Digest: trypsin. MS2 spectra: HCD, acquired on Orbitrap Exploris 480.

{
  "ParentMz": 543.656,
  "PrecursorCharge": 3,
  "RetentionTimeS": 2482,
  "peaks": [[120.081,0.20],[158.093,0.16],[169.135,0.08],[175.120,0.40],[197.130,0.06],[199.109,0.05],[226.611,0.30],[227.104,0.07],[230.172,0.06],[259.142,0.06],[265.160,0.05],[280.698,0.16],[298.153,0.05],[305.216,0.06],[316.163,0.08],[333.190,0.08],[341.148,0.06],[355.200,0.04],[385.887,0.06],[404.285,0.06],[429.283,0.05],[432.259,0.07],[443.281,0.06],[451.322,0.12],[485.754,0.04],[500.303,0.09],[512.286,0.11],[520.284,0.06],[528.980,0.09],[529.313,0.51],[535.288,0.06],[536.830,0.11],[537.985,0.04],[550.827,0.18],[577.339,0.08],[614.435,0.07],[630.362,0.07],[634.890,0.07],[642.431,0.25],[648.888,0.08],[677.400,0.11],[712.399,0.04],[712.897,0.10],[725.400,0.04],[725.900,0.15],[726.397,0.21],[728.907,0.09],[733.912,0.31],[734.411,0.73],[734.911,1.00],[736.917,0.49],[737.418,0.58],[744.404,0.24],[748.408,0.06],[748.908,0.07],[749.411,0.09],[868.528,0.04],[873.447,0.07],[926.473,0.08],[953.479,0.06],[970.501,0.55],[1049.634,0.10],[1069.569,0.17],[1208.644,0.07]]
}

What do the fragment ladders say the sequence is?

At charge 3+, a precursor m/z of 543.656 gives a neutral mass of 1627.946 Da.

Series: y; read from: C-terminus; start: water plus a proton (19.018):
y1 175.120: +156.102 = R
y3 333.190: +158.070 = a gap that may be A + S, or G + T (this step gives no order)
y4 432.259: +99.069 = V
y5 529.313: +97.054 = P
y6 630.362: +101.049 = T
y7 744.404: +114.042 = N
y8 873.447: +129.043 = E
y9 970.501: +97.054 = P
y10 1069.569: +99.068 = V
Last y ion to MH+: 559.38 = a gap that may be R + V, after taking off the terminal +304.21 (this step gives no order)

Partial sequence: <559.38>VPENTPV<158.070>R.

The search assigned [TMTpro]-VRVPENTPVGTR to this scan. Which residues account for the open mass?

Gap 559.38 -> [TMTpro]-VR (559.377)
Gap 158.070 -> GT (158.069)
The whole peptide comes to 1627.933 Da, against 1627.946 measured.

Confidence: near certain
Matched peaks:
970.501	y9
529.313	y5
175.120	y1
642.431	b3-NH3
744.404	y7
726.397	y7-H2O
550.827	b7^2
1069.569	y10
158.093	y1-NH3
280.698	b2^2
677.400	b10^2
512.286	y5-NH3
500.303	b6^2
316.163	y3-NH3
333.190	y3
648.888	b9^2
169.135	int VP-CO
227.104	int PE
630.362	y6
432.259	y4
1208.644	y11-NH3
873.447	y8
443.281	b5^2
259.142	y2-NH3
404.285	b1
535.288	y10^2
197.130	int VP
305.216	tag ion
953.479	y9-NH3
341.148	int PEN
199.109	int TP
265.160	y5^2
485.754	y9^2
868.528	b5-NH3
537.985	precursor-NH3^3
355.200	int TPVG